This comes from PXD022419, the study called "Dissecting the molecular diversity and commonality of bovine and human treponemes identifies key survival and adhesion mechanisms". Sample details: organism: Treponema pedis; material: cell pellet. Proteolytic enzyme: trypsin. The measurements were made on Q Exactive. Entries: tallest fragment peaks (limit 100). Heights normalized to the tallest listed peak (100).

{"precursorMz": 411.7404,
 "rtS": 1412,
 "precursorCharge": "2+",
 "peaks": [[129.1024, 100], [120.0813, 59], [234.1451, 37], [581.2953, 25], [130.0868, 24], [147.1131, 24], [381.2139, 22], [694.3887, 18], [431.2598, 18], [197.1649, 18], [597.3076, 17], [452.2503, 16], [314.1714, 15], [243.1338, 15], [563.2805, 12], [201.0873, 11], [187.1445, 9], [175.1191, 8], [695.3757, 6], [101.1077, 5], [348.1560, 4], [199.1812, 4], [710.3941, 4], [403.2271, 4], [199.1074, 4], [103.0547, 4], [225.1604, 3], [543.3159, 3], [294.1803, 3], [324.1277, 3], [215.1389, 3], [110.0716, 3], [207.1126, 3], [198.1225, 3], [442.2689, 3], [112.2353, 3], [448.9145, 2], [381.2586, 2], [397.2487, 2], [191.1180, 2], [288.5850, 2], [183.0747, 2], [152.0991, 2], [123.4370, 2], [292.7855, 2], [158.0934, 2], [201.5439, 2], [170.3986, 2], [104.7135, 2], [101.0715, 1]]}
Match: KIEAFSK
Match confidence: near certain, 98%
Elemental formula: C38H63N9O11 | Calculated mass: 821.4647 Da | Mass error: +1.9 ppm | Intensity explained: 71% | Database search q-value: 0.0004 | Neutral mass: 821.466 Da | Order not fixed by the main ion series: K1-I2
Marked peaks:
- a1, 101.1077
- Imm-F, 120.0813
- y1-H2O, 129.1024
- y1-NH3, 130.0868
- y1, 147.1131
- int. EA-H2O, 183.0747
- int. EA, 201.0873
- int. IE-CO, 215.1389
- b2-NH3, 225.1604
- y2, 234.1451
- int. IE, 243.1338
- int. IEA, 314.1714
- int. EAF, 348.1560
- y3, 381.2139
- precursor-NH3^2, 403.2271
- b4, 442.2689
- y4, 452.2503
- y5-H2O, 563.2805
- y5, 581.2953